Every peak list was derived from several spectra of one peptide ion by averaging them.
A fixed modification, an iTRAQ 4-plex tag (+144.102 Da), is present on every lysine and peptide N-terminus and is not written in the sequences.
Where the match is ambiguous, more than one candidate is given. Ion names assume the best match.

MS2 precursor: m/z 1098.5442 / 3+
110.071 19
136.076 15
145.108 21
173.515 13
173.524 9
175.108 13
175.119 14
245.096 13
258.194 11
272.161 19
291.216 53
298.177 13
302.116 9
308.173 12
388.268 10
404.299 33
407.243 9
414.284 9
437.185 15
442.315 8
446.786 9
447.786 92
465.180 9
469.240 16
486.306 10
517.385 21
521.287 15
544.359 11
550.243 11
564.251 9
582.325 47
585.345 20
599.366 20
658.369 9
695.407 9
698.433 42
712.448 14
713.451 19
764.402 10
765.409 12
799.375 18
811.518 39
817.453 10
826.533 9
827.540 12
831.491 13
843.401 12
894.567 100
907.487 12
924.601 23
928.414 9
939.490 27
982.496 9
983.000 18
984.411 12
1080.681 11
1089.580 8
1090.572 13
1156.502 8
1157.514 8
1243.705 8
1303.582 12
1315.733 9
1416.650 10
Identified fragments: y1 (291.216) | y4 (544.359) | y7 (894.567) | y7^2+ (447.786) | y10 (1243.705) | y14^2+ (817.453) | y16^2+ (939.490) | b1 (308.173) | b2 (407.243) | b3 (521.287) | b5 (799.375) | b6 (928.414) | b9 (1156.502) | b10 (1303.582) | b11 (1416.650) | y16-64^2+ (907.487) | int(PM(+15.99)G) (302.116) | int(PM(+15.99)GY) (465.180) | int(PM(+15.99)GYV) (564.251) | imm Y (136.076) | intact tag (145.108) | b9 M+1 (1157.514)
Hits:
* YVNYDENGGFIPM(+15.99)GYVASFDPPRPGVK: 99%
PTMs: oxidation on M13 | Bond coverage: 13 of 26 | Source protein: P-type sodium-transporting ATPase4 (ATP4, A0A143ZZK9) | Taxon: Plasmodium falciparum | Order not fixed by the main ion series: Y4-D5, N7-G9, P12-M13, G14-A17, S18-D20, P21-R23, P24-V26

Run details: Taxonomy: Plasmodium falciparum. Ion dissociation was performed by HCD.